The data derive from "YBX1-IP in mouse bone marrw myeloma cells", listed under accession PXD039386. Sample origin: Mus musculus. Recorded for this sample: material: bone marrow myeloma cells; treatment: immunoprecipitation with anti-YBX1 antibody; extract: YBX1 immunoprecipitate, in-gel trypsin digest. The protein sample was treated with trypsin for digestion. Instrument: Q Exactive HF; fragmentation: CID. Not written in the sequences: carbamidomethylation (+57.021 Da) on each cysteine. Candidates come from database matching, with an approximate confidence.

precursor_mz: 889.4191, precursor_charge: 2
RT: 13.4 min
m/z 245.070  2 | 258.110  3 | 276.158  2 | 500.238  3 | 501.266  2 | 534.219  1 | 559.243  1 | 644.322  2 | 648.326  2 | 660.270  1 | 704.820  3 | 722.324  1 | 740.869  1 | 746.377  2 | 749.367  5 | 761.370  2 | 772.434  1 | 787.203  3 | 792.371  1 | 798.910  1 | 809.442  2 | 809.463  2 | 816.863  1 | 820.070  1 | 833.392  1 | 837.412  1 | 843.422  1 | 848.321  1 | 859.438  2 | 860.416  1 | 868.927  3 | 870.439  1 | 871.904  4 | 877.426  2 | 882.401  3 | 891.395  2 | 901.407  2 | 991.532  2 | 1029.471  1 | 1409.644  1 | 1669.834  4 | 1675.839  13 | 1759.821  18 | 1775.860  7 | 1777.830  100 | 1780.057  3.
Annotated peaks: 258.110 b2, 276.158 y2, 500.238 b4, 501.266 y4-H2O, 648.326 y5, 660.270 b5, 749.367 y6, 860.416 y7-NH3, 877.426 y7, 901.407 b7, 1029.471 b8, 1777.830 parent
Interpretation: EQLECQLQTEKDEK
ID confidence: good
Alternative assignments: none found
Mods: only the fixed ones
Explained intensity: 56%
Taxon: Mus musculus
Neutral mass: 1776.824 Da